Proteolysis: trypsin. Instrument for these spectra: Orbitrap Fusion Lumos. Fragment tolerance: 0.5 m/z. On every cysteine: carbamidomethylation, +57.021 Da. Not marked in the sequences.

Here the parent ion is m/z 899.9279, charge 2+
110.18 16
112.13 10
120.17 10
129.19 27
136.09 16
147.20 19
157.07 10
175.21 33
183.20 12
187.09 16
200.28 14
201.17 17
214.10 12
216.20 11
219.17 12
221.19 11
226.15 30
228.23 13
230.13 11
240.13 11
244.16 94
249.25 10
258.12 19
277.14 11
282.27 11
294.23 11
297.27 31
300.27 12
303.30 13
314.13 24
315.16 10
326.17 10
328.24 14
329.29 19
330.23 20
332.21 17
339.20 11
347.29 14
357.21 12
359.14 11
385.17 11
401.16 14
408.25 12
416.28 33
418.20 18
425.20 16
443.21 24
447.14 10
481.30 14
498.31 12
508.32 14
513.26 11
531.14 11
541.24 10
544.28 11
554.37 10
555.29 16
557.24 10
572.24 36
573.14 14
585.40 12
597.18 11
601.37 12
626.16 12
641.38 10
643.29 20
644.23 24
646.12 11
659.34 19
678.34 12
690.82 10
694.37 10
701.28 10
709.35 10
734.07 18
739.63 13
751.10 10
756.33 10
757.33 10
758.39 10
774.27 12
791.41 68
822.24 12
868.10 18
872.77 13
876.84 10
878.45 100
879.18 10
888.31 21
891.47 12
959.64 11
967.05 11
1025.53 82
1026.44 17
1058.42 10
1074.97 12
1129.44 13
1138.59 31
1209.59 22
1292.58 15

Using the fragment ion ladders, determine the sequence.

Precursor (2+) at m/z 899.9279: neutral mass 1797.841 Da.

y ladder, read from the C-terminal end, beginning with water plus a proton (19.018):
y1 175.21: +156.19 = R
y2 303.30: +128.09 = K/Q
y3 416.28: +112.98 = L/I
y5 694.37: +278.09 = a gap that may be D + Y, or F + M, or M + M(+15.99) (this step gives no order)
y6 791.41: +97.04 = P
y7 878.45: +87.04 = S
y8 1025.53: +147.08 = F
y9 1138.59: +113.06 = L/I
y10 1209.59: +71.00 = A
Delta (MH+ - last y): 589.26 = a gap of unknown composition

b series, read from the N-terminus, starting from a proton (1.007):
b2 244.16: +243.15 = a gap that may be D + K/Q, or E + N, or G + W, or R + S (this step gives no order)
b3 315.16: +71.00 = A
b4 443.21: +128.05 = K/Q
b? 774.27: +331.06 = a gap of unknown composition

b 443.21 plus y 1209.59 differs from the neutral mass plus two protons by 147.06 = perhaps F, or M(+15.99)

Together the steps give <gap 243.15>A(K/Q)<gap 147.06>ALFSP<gap 278.09>L(K/Q)R, with each open stretch written as its mass. Any L could be I.

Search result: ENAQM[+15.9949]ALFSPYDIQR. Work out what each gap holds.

EN weighs 243.086, for the gap of 243.15.
M[+15.9949] weighs 147.035, for the gap of 147.06.
YD weighs 278.090, for the gap of 278.09.
Its calculated mass is 1797.836 Da, and the precursor gives 1797.841.

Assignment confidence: 0.99
Interpreted peaks:
m/z 120.17: immonium F
m/z 136.09: immonium Y
m/z 175.21: y1
m/z 216.20: a2
m/z 226.15: b2-H2O
m/z 244.16: b2
m/z 297.27: b3-H2O
m/z 303.30: y2
m/z 315.16: b3
m/z 416.28: y3
m/z 425.20: b4-H2O
m/z 443.21: b4
m/z 513.26: y4-H2O or y8 2+
m/z 572.24: b5-H2O
m/z 643.29: b6-H2O
m/z 644.23: b6-NH3
m/z 694.37: y5
m/z 756.33: b7-H2O
m/z 757.33: b7-NH3
m/z 774.27: b7
m/z 791.41: y6
m/z 878.45: y7
m/z 1025.53: y8
m/z 1026.44: y8 iso1
m/z 1138.59: y9
m/z 1209.59: y10